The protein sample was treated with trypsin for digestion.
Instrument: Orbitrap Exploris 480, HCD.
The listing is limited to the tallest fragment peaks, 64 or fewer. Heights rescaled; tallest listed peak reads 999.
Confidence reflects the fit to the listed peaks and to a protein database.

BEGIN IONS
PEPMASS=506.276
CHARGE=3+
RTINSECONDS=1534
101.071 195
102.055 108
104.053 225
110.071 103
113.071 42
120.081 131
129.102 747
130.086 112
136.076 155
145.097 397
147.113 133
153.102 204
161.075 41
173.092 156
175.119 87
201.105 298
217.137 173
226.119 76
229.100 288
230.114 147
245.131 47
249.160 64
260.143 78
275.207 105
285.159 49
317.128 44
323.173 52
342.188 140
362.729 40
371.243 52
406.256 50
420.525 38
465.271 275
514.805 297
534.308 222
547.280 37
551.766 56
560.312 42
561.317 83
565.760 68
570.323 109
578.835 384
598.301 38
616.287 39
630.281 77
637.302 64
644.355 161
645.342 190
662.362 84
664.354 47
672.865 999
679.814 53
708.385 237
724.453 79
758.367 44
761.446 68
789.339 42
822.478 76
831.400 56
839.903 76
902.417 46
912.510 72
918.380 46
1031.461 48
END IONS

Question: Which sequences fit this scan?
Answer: TAGMQVGMPVRLTR (confidence 99%)

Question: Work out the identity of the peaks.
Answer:
672.865 → y(12)++
145.097 → a(2)+
578.835 → y(10)++
201.105 → int. MP-CO
514.805 → y(9)++
229.100 → int. MP
465.271 → y(8)++
708.385 → y(13)++
104.053 → immonium M
101.071 → immonium Q
644.355 → y(11)++
173.092 → b(2)+
230.114 → b(3)+
570.323 → y(10)-NH3++
175.119 → y(1)+
724.453 → y(6)-NH3+
912.510 → y(8)-NH3+
371.243 → y(6)++
664.354 → y(12)-NH3++
317.128 → int. GMQ
362.729 → y(6)-NH3++